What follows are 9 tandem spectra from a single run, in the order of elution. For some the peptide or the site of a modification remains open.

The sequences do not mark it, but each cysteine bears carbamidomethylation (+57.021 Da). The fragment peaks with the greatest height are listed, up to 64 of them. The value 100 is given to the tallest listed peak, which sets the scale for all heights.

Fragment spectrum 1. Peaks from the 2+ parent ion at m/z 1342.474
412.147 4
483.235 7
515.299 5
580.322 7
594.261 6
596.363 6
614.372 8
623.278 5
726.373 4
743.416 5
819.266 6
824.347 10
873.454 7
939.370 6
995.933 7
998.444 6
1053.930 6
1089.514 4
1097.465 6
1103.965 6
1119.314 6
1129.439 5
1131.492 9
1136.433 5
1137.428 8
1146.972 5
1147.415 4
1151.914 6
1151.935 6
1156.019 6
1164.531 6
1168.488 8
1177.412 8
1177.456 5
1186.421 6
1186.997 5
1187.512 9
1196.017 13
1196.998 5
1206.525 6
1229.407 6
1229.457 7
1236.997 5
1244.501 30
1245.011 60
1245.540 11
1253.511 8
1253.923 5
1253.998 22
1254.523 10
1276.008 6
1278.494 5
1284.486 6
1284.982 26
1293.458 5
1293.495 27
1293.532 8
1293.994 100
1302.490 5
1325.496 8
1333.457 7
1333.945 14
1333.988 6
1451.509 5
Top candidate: KSS[Phospho]PSKENES[Phospho]S[Phospho]DS[Phospho]EEEVSRPR (0.25); alternatively KSSPS[Phospho]KENES[Phospho]S[Phospho]DS[Phospho]EEEVSRPR (0.10); alternatively KS[Phospho]SPSKENES[Phospho]S[Phospho]DS[Phospho]EEEVSRPR (0.10); alternatively KSS[Phospho]PSKENES[Phospho]S[Phospho]DSEEEVS[Phospho]RPR (0.05); alternatively something else (0.50)
Positional isomers that this scan does not fully resolve.
Peak labels for the first candidate: 515.30 y4, 596.36 y5-18, 614.37 y5, 726.37 b7-98, 743.42 y6, 824.35 b7, 1168.49 y9, 1333.46 precursor-18^2, 1333.95 precursor-17^2

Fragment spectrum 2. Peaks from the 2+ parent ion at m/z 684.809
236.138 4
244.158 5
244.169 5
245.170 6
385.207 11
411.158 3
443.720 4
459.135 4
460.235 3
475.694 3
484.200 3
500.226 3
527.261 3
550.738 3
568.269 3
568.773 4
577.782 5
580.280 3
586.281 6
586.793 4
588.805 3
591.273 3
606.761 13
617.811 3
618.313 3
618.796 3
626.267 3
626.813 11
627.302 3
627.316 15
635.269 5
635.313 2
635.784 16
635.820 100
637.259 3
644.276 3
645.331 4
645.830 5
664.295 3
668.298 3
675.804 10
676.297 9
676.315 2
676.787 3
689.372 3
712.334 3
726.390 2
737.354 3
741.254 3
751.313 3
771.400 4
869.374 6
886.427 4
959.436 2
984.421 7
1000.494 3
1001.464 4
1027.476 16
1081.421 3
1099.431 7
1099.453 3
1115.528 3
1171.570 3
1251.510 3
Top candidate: VGIDDTSRNS[Phospho]PK (0.95)
Peak labels: 244.17 y2, 385.21 b4, 411.16 y3, 443.72 y8-98^2, 484.20 y8-17^2, 500.23 b5, 586.28 y11-98^2, 606.76 y10^2, 626.27 y11-18^2, 635.27 y11^2, 635.82 precursor-98^2, 675.80 precursor-18^2, 676.30 precursor-17^2, 751.31 y6-17, 771.40 y7-98, 869.37 y7, 886.43 y8-98, 984.42 y8, 1001.46 y9-98, 1027.48 b10-98, 1081.42 y9-18, 1099.43 y9, 1171.57 y11-98, 1251.51 y11-18

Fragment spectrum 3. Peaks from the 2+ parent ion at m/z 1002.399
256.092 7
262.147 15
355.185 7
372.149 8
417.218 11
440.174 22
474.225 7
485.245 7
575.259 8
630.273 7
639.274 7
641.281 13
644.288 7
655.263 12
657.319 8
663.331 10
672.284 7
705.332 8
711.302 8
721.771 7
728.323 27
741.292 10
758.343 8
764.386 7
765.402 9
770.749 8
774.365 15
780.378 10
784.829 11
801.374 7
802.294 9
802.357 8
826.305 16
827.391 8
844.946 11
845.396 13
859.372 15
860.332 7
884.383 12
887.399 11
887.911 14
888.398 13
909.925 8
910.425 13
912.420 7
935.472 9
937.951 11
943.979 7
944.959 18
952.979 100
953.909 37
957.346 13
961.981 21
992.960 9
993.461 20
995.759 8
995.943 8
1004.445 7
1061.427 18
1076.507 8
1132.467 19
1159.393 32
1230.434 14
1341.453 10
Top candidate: VSSVDSAQASDMGGES[Phospho]PGSR (0.70); alternatively VSSVDSAQASDMGGESPGS[Phospho]R (0.20)
Positional isomers that this scan does not fully resolve.
Peak labels for the first candidate: 262.15 y2, 485.25 y5-98, 575.26 b6, 728.32 y8-98, 774.37 b8, 826.31 y8, 827.39 b9-18, 845.40 b9, 859.37 y9-98, 957.35 y9, 1061.43 y11-98, 1132.47 y12-98, 1159.39 y11, 1230.43 y12, 1341.45 y13-17

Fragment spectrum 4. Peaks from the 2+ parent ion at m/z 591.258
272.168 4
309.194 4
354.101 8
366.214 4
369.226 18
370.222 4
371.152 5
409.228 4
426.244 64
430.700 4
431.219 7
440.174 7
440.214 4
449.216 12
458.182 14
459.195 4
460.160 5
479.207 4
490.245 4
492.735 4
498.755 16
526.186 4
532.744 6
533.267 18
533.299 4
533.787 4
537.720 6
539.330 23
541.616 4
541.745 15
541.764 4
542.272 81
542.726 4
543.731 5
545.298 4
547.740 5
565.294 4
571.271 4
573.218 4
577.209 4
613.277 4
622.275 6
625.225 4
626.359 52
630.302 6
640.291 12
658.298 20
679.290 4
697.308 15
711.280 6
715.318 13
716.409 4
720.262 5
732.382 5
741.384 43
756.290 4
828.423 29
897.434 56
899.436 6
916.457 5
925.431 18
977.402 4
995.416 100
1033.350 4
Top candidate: SVS[Phospho]SDSLGPPR (0.98)
Peak labels: 272.17 y2, 354.10 b3, 369.23 y3, 426.24 y4, 458.18 b5-98, 498.76 y10-98^2, 539.33 y5, 542.27 precursor-98^2, 547.74 y10^2, 626.36 y6, 658.30 b7-98, 715.32 b8-98, 741.38 y7, 756.29 b7, 828.42 y8, 897.43 y9-98, 977.40 y9-18, 995.42 y9

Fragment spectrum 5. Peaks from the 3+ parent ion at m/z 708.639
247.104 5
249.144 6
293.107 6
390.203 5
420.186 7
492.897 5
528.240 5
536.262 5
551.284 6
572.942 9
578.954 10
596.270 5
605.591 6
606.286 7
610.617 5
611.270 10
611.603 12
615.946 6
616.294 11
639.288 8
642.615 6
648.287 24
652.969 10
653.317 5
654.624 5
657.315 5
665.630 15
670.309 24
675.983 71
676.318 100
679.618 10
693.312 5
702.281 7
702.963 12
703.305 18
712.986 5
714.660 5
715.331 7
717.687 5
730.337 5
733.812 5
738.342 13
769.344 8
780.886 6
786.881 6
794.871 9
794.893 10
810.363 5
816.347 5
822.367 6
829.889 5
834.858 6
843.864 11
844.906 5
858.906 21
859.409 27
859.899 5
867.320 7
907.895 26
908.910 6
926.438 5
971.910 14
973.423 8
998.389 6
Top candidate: S[Phospho]IRDAEDMVTHHTLQQY (0.80); alternatively something else (0.20)
Peak labels: 293.11 y2-17, 420.19 y3-18, 551.28 y4, 675.98 precursor-98^3, 676.32 precursor-98^3 13C, 702.96 precursor-17^3, 738.34 b13-98^2, 769.34 b7-98, 794.87 b14-98^2, 834.86 b14-18^2, 843.86 b14^2, 858.91 b15-98^2, 859.41 b15-98^2 13C, 867.32 b7, 907.90 b15^2, 926.44 y7, 971.91 b16^2

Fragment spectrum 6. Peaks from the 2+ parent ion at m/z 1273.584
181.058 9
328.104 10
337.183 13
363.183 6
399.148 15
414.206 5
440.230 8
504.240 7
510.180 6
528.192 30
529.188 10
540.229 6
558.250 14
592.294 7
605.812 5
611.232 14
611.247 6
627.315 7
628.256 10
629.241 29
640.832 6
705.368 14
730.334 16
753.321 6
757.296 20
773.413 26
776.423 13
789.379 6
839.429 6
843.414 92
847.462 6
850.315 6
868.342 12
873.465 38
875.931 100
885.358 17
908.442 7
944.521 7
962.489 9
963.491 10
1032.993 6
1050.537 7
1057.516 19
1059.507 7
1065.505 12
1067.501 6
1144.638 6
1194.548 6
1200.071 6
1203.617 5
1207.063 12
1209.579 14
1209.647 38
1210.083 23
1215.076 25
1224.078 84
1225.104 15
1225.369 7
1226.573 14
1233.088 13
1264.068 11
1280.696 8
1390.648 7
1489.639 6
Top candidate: ASPEAAST[Phospho]PRDPIDVDLPEEAER via the M+1 peak (0.45); alternatively AS[Phospho]PEAASTPRDPIDVDLPEEAER via the M+1 peak (0.35); alternatively ASPEAAS[Phospho]TPRDPIDVDLPEEAER via the M+1 peak (0.05); alternatively something else (0.15)
Positional isomers that this scan does not fully resolve.
Peak labels for the first candidate: 504.24 y4, 730.33 y6, 843.41 y7, 875.93 y15^2, 1057.52 y9, 1224.08 precursor-98^2, 1264.07 precursor-18^2, 1390.65 b14-98

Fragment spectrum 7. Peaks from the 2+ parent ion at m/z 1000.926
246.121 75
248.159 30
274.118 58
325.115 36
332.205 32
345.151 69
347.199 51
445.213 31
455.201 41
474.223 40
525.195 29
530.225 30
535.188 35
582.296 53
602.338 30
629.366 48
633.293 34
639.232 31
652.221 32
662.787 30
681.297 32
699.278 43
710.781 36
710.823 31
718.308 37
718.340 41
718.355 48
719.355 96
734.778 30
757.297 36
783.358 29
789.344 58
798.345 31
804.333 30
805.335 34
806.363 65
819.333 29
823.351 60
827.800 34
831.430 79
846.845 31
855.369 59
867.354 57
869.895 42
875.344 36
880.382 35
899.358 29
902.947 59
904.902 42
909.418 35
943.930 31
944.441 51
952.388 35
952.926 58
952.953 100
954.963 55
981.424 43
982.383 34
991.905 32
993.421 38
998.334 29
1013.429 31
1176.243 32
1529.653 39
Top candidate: SWAQGSS[Phospho]EQELHYASLQ (0.35); alternatively SWAQGS[Phospho]SEQELHYASLQ (0.15); alternatively something else (0.50)
Positional isomers that this scan does not fully resolve.
Peak labels for the first candidate: 246.12 a2, 274.12 b2, 345.15 b3, 347.20 y3, 455.20 b4-18, 710.78 b12^2, 718.36 y6, 831.43 y7, 855.37 y15-18^2, 991.91 precursor-18^2

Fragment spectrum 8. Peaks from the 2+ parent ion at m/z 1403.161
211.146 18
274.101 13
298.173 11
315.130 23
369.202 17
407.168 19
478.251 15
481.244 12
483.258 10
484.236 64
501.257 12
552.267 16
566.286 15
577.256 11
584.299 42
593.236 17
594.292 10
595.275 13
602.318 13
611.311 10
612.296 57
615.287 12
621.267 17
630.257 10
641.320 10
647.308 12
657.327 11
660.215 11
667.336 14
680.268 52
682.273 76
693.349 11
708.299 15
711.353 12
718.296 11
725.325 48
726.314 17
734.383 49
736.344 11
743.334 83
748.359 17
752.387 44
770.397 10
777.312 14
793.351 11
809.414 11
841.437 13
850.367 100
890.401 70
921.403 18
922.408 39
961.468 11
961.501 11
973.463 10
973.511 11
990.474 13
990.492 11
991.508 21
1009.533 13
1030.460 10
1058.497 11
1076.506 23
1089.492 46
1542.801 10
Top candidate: PISADQMFVSAPVNSTAPAAPAPSSS[Phospho]PK (0.60); alternatively PISADQMFVSAPVNSTAPAAPAPSS[Phospho]SPK (0.25); alternatively PISADQMFVSAPVNSTAPAAPAPS[Phospho]SSPK (0.05)
Positional isomers that this scan does not fully resolve.
Peak labels for the first candidate: 211.15 b2, 274.10 internal SAD, 298.17 b3, 315.13 internal ADQ, 484.24 b5, 584.30 y6-98, 594.29 b6-18, 595.28 b6-17, 612.30 b6, 682.27 y6, 725.33 b7-18, 726.31 b7-17, 743.33 b7, 752.39 y8-98, 850.37 y8, 890.40 b8, 921.40 y9, 991.51 y11-98, 1058.50 b10-18, 1076.51 b10, 1089.49 y11

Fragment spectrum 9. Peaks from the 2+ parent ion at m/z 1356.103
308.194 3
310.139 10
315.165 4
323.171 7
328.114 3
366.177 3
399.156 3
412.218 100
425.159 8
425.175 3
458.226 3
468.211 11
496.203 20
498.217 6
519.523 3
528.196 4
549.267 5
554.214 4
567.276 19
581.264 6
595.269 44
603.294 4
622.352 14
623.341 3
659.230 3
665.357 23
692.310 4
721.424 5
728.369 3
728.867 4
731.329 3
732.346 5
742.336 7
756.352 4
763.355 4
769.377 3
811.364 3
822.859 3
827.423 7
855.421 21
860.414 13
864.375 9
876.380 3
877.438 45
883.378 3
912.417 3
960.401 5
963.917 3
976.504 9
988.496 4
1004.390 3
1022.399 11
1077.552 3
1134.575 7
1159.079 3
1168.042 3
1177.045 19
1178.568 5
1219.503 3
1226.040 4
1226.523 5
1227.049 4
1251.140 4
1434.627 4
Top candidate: FLPPDDAVPS[Phospho]DDDLGTVPDYNQLK (0.90)
Peak labels: 308.19 internal LPP, 310.14 internal PPD, 328.11 internal PDD, 496.20 internal PPDDA, 498.22 internal PDDAV, 595.27 internal PPDDAV, 665.36 y5, 731.33 internal PDYNQL, 756.35 b7, 763.36 y6-17, 827.42 a8, 855.42 b8, 860.41 y7-17, 877.44 y7, 976.50 y8, 1077.55 y9, 1134.58 y10, 1177.05 y22-98^2

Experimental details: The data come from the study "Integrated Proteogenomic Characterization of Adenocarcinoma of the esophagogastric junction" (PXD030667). The sample material stems from Homo sapiens. Tissue ground in liquid nitrogen, Triton X-100 lysis, TCA precipitation, trypsin digestion; IMAC phosphopeptide enrichment for phosphoproteome; nanoElute nanoLC on 25 cm C18 column, timsTOF Pro in PASEF mode. The proteins underwent trypsin digestion.